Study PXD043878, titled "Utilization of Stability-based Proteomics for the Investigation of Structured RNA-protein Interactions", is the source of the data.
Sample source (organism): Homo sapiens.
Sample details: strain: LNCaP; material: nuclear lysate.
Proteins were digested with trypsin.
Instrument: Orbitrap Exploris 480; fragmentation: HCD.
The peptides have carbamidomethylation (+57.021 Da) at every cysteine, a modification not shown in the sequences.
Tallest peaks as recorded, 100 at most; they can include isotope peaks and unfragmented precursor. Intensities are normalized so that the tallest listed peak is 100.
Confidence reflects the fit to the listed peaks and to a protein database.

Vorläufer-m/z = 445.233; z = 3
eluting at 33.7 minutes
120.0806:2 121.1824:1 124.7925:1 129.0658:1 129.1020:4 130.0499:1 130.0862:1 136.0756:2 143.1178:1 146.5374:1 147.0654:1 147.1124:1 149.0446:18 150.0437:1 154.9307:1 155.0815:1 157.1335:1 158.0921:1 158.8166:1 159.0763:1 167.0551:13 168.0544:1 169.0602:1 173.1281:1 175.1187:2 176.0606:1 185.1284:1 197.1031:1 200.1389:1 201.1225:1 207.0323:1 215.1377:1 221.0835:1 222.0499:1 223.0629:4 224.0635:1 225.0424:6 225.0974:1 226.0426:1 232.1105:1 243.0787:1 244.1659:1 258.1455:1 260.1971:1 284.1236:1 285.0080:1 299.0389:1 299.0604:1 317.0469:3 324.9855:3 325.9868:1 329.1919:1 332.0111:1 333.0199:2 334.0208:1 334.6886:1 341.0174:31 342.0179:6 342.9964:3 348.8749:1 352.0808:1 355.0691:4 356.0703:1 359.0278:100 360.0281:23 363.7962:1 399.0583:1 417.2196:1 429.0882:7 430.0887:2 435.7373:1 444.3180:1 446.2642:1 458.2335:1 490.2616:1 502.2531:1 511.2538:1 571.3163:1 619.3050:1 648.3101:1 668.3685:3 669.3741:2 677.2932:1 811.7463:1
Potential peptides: {"QALESHPLEPGR": "90%"}
Chemical formula: C57H92N18O19; Theoretical neutral mass: 1332.6786 Da; Share of listed intensity explained: 5%; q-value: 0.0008; Protein's organism: Homo sapiens; Order not fixed by the main ion series: Q1-L3, E4-H6, P10-G11
Ion assignments: 668.3685: y6, 175.1187: y1, 669.3741: y6 iso1, 329.1919: y3, 458.2335: y4, 511.2538: y9++, 571.3163: y5, 158.0921: y1-NH3, 648.3101: b6-H2O, 334.6886: y6++, 502.2531: y9-H2O++